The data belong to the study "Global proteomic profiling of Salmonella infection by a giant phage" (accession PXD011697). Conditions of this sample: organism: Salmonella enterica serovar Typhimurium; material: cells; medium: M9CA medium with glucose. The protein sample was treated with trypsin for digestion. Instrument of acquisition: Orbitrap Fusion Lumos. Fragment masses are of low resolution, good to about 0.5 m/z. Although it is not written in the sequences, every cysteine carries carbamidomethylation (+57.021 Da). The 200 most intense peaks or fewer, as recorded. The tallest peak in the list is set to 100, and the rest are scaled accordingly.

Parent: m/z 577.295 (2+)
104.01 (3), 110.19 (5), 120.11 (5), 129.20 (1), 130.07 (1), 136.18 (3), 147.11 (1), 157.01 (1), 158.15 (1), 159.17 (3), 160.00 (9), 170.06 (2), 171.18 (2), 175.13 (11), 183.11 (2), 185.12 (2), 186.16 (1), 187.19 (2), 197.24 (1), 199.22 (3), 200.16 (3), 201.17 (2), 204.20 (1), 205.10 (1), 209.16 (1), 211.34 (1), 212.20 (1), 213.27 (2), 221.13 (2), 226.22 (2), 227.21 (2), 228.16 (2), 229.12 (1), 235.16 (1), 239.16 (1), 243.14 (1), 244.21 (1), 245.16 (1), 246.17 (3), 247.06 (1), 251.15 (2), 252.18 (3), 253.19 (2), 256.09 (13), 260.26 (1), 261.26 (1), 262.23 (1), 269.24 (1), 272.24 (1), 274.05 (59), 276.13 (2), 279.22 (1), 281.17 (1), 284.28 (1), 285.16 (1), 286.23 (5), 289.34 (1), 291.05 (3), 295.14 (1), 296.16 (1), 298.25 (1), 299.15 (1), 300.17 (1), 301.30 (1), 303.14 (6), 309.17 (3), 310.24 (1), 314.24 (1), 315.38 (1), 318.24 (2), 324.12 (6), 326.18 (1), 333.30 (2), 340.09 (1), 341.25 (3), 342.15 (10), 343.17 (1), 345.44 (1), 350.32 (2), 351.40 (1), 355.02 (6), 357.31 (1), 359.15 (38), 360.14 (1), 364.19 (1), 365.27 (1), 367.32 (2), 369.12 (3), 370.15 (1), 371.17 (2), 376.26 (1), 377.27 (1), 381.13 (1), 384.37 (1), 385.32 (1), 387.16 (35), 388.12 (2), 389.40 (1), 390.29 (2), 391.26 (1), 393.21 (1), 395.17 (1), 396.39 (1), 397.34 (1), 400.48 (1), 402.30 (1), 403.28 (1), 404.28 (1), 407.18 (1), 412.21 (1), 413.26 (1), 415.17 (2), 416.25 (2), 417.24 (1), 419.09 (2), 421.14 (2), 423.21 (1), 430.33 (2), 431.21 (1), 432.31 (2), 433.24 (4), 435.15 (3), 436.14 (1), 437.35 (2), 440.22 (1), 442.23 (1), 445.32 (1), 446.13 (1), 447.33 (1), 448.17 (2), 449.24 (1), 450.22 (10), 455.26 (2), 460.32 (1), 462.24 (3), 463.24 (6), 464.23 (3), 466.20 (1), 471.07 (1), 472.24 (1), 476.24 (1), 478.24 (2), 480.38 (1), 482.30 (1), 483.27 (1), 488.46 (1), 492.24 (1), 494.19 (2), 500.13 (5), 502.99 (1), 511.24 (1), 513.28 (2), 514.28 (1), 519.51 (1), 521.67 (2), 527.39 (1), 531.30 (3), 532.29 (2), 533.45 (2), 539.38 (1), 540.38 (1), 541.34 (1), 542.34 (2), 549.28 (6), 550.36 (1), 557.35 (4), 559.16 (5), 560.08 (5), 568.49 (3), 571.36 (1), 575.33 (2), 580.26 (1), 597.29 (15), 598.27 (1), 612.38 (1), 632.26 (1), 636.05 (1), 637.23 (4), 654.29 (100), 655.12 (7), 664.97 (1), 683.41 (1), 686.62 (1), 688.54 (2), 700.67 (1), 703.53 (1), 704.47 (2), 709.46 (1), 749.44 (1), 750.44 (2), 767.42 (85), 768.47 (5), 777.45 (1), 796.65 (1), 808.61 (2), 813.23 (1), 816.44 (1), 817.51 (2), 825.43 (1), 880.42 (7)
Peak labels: 175.13: y1 +R | 303.14: y2 +Q | 450.22: y3 +F | 597.29: y4 +F | 654.29: y5 +G | 767.42: y6 +L | 387.16: b3 +[Acetyl]-MNV | 557.35: b5 +LG | 286.23: y2-NH3 | 433.24: y3-NH3 | 750.44: y6-NH3 | 369.12: b3-H2O | 359.15: a3 | 104.01: imm(M) | 120.11: imm(F) | 388.12: b3 M+1 | 598.27: y4 M+1 | 655.12: y5 M+1 | 768.47: y6 M+1
ID: [Acetyl]-MNVLGFFQR (99%)
PTMs: acetylation on the N-terminus
Formula: C53H80N14O13S
Monoisotopic mass: 1152.5750 Da
Backbone bonds with an ion: 6 of 8
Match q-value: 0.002
Neutral mass: 1152.575 Da
Stretches of unproven order: M1-V3